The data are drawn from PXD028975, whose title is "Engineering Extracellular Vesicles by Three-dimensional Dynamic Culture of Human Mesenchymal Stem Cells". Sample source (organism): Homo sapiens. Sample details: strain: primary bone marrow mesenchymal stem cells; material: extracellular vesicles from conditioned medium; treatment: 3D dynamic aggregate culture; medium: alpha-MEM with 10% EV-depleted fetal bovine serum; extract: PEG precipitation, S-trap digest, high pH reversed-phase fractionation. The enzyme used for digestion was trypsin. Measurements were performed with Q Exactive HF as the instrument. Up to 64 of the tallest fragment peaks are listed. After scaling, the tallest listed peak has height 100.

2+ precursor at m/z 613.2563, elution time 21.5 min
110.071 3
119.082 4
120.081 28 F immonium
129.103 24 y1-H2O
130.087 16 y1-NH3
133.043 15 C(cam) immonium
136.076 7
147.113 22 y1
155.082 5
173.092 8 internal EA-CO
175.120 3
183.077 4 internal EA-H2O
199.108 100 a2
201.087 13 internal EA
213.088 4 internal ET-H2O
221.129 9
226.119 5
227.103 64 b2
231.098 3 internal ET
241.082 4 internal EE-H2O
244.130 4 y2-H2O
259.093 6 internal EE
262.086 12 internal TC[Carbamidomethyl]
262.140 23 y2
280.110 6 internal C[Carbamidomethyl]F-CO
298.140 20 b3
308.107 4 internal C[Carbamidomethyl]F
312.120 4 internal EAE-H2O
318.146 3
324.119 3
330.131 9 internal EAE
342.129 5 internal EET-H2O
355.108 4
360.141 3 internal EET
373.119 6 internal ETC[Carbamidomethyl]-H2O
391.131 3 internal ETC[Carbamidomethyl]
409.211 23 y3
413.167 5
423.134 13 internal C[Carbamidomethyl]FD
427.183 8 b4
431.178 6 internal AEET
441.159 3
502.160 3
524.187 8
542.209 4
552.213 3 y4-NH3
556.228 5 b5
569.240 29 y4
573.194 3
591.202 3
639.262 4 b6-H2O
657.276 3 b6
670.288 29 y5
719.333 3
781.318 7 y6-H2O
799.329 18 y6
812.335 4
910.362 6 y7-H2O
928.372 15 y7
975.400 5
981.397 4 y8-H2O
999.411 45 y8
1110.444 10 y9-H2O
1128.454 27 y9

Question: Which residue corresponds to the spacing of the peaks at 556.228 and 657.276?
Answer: That is a gap of 101.048, so it matches threonine (T) (residue mass 101.048).

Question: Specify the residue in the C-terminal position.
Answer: Lysine, K.

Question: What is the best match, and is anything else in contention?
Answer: PEAEETC[Carbamidomethyl]FDK, probability 99%

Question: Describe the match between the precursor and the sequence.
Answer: Compared with the calculated m/z (613.2557), the error amounts to +1.0 ppm.

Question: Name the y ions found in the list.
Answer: y1, y2, y3, y4, y5, y6, y7, y8 and y9.